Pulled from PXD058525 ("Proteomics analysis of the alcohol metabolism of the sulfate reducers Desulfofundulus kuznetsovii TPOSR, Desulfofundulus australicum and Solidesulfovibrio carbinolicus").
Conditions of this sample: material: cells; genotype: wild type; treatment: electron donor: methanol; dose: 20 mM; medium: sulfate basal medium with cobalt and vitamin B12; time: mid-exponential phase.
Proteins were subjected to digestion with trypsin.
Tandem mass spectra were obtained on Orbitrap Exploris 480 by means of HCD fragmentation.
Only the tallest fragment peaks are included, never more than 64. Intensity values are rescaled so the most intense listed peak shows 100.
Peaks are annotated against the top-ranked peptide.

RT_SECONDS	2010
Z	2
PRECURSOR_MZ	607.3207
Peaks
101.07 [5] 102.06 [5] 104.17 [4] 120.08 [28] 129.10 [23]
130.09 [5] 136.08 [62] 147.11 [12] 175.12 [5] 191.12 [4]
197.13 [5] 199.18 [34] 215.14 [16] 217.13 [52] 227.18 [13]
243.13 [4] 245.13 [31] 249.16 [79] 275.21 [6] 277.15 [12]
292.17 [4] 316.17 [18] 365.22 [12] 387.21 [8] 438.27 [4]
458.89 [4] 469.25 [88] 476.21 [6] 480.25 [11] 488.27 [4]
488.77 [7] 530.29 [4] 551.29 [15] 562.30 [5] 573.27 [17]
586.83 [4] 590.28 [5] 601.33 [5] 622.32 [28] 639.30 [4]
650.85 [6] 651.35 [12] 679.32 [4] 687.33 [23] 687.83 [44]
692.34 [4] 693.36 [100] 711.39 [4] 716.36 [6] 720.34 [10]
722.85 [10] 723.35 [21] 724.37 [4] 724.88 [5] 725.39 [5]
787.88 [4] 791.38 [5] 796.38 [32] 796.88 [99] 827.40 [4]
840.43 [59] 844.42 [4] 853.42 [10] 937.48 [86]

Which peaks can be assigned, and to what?
ion	m/z
imm. F	120.08
y1-H2O	129.10
y1-NH3	130.09
imm. Y	136.08
y1	147.11
int. PF-CO	217.13
int. PF	245.13
a2	249.16
b2	277.15
int. PFA	316.17
y3	365.22
int. PFAA	387.21
y9++	469.25
y4	480.25
y5	551.29
int. PFAAAD	573.27
y6	622.32
y7	693.36
y8	840.43
y9	937.48

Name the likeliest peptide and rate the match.
YIPFAAADFAK
How sure: confident, 99%
Other candidates: none

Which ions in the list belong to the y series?
y1, y3, y4, y5, y6, y7, y8 and y9.

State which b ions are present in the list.
b2.